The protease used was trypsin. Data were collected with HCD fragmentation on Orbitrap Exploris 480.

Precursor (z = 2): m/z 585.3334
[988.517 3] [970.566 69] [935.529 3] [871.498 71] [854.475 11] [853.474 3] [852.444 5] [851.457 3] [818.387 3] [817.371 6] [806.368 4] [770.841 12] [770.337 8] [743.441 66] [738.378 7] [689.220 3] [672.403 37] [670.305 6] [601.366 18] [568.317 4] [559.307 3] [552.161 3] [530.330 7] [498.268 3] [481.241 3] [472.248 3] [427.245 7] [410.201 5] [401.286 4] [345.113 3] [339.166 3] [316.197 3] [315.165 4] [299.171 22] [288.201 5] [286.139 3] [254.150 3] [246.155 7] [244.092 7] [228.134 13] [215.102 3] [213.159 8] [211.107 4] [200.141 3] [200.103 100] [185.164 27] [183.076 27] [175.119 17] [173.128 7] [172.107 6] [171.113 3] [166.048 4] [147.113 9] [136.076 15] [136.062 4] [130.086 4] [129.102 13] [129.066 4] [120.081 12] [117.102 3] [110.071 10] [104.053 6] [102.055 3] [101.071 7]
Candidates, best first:
1. AQVQAAAELIR - 99%
Elemental formula: C50H88N16O16 | Intensity explained: 67% | Bonds covered: 9 of 10 | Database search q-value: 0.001 | Residues the ladder does not order: A1-Q2
Peak assignments: {"Q immonium": 101.071, "E immonium": 102.055, "a2": 172.107, "y1": 175.119, "b2-NH3": 183.076, "b2": 200.103, "int(QV-CO)": 200.141, "int(QV)": 228.134, "y2": 288.201, "b3": 299.171, "y3": 401.286, "b4-NH3": 410.201, "y8-H2O^2": 427.245, "b5-NH3": 481.241, "b5": 498.268, "y4": 530.330, "y5": 601.366, "y6": 672.403, "y7": 743.441, "y8-NH3": 854.475, "y8": 871.498, "y9": 970.566}